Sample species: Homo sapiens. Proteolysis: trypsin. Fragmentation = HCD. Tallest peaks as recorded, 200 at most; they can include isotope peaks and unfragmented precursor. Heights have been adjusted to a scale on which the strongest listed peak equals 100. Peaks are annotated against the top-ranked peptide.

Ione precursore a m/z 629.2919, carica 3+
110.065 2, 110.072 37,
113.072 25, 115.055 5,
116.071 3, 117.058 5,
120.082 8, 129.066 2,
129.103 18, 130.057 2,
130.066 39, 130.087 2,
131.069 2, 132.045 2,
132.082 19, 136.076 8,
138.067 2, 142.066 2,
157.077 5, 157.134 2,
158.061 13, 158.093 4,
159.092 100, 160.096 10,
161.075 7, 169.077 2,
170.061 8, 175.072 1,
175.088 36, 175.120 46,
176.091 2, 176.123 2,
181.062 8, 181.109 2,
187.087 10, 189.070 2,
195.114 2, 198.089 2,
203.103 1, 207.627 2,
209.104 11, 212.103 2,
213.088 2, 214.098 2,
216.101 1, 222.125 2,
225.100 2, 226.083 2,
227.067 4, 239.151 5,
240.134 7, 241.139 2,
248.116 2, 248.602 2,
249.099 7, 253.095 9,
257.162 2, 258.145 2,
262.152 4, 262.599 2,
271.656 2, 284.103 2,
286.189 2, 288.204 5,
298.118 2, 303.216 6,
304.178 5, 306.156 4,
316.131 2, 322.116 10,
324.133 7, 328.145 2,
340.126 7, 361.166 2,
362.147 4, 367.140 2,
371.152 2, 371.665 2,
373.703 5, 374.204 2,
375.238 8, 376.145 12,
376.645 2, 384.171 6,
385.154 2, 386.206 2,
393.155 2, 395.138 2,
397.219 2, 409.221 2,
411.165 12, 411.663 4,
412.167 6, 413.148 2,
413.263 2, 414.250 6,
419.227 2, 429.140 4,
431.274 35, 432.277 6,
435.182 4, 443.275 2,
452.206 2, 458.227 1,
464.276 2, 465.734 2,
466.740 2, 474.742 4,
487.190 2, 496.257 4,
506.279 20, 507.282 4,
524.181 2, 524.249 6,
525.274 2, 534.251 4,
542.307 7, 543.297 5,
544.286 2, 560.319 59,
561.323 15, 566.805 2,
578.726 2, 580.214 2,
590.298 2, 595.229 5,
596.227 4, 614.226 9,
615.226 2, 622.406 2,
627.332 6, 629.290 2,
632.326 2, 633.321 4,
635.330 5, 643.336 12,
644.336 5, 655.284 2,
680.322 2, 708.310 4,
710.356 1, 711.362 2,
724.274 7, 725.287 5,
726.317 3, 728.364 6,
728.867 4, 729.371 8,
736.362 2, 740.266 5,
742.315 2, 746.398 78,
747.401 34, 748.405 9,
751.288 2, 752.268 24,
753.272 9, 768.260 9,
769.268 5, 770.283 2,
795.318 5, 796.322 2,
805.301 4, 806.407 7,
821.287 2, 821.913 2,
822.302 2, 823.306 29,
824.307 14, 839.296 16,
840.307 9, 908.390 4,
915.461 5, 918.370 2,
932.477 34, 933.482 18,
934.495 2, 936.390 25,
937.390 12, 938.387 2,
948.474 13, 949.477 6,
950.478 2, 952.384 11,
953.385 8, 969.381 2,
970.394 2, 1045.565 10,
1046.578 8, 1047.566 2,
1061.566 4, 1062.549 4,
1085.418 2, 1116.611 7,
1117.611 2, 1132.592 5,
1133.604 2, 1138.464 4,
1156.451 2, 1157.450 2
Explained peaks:
y1 +R 175.12
y2 +K 303.22
y3 +Q 431.27
y4 +E 560.32
y5 +W 746.40
y5^2+ 373.70
y6 +W 932.48
y6^2+ 466.74
y7 +I 1045.57
y9^2+ +HA 627.33
y11^2+ +SD 728.36
b6 770.28
y1-NH3 158.09
y2-NH3 286.19
y3-H2O 413.26
y3-NH3 414.25
y3-NH3^2+ 207.63
y4-H2O 542.31
y4-NH3 543.30
y4-H2O^2+ 271.66
y5-NH3 729.37
y6-NH3^2+ 458.23
b2-H2O 227.07
b3-H2O 413.15
b6-H2O 752.27
b7-H2O 823.31
b8-H2O 936.39
HA-CO internal 181.11
HA internal 209.10
DH-CO internal 225.10
DH internal 253.10
QK internal 257.16
WE-H2O internal 298.12
WE internal 316.13
SDH-H2O internal 322.12
DHA internal 324.13
SDH internal 340.13
EQK internal 386.21
SDHA internal 411.17
Imm-H 110.07
Imm-W 159.09
Imm-W 13C 160.10
y1 13C 176.12
y5^2+ 13C 374.20
SDHA internal 13C 412.17
y3 13C 432.28
y4 13C 561.32
y11^2+ 13C 728.87
y5 13C 747.40
y5 13C2 748.41
b6-H2O 13C 753.27
b7-H2O 13C 824.31
y6 13C 933.48
b8-H2O 13C 937.39
b8-H2O 13C2 938.39
Leading candidate: Q[Deamidated]DWSDHAIWWEQKR (confidence 0.85); or QDWSDHAIWWEQKR isolated at M+1 (confidence 0.15)
Either deamidation, or the instrument picked a heavier isotope.
Modifications: deamidation on Q1; Formula: C86H116N24O25; From protein: Fermitin family homolog 3 (FERMT3, Q86UX7); Residues: 57-70; Precursor neutral mass: 1884.854 Da